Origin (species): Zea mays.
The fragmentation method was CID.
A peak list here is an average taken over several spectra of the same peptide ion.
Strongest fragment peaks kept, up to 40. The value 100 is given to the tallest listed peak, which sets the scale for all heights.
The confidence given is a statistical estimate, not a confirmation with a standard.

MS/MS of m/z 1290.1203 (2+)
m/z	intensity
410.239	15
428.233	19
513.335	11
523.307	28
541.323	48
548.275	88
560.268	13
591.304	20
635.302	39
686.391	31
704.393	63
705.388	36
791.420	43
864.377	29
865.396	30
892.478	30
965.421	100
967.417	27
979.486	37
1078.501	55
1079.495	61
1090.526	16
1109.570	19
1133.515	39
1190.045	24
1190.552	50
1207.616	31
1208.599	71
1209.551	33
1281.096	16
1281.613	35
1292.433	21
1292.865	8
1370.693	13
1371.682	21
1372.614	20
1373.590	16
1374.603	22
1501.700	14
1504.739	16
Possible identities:
#1 TVLGGIYSTSEVYMLTDNSPEFR (99%)
Chemical formula: C114H175N27O39S
Backbone bonds with an ion: 15 of 22
Stretches of unproven order: T1-V2, E11-V12, D17-N18, P20-R23
Peak labels:
410.239	15	b5-H2O
428.233	19	b5
513.335	11	a6
523.307	28	b6-H2O
541.323	48	b6
548.275	88	y4
560.268	13	?
591.304	20	?
635.302	39	y5
686.391	31	b7-H2O
704.393	63	b7
705.388	36	b7 iso1
791.420	43	b8
864.377	29	y7
865.396	30	?
892.478	30	b9
965.421	100	y8
967.417	27	?
979.486	37	b10
1078.501	55	y9
1079.495	61	y9 iso1
1090.526	16	b11-H2O
1109.570	19	?
1133.515	39	y20++
1190.045	24	y21++
1190.552	50	y21++ iso1
1207.616	31	b12
1208.599	71	?
1209.551	33	y10
1281.096	16	precursor-H2O++
1281.613	35	precursor-NH3++
1292.433	21	?
1292.865	8	?
1370.693	13	b13
1371.682	21	b13 iso1
1372.614	20	y11
1373.590	16	?
1374.603	22	?
1501.700	14	b14
1504.739	16	?